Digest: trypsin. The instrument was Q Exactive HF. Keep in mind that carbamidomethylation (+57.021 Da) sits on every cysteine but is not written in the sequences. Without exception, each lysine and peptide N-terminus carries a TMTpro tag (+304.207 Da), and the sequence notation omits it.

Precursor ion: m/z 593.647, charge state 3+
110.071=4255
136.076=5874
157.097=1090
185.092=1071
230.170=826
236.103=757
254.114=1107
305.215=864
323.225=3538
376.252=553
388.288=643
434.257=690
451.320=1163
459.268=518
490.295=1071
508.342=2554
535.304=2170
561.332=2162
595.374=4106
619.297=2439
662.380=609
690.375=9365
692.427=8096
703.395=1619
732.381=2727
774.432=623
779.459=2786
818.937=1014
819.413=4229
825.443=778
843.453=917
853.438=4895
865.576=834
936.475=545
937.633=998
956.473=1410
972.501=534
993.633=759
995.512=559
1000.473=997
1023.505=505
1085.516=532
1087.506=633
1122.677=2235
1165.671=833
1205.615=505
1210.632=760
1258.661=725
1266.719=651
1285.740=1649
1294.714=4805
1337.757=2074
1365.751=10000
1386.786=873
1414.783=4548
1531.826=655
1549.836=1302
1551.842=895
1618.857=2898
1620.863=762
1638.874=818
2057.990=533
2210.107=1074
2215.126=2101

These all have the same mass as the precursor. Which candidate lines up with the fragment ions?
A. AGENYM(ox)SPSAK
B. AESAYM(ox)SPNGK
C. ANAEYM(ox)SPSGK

The answer is ANAEYM(ox)SPSGK, option C. Count of matched b and y ions: 2 for A, 3 for B and 12 for C.

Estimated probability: 99%
Peak assignments: imm(Y) = 136.076, tag ion = 305.215, b1 = 376.252, y1 = 451.320, b2 = 490.295, y2 = 508.342, b3 = 561.332, y3 = 595.374, a4 = 662.380, b4 = 690.375, y4 = 692.427, y5 = 779.459, a5 = 825.443, b5 = 853.438, b6-CH4SO = 936.475, b6 = 1000.473, b7-CH4SO = 1023.505, b7 = 1087.506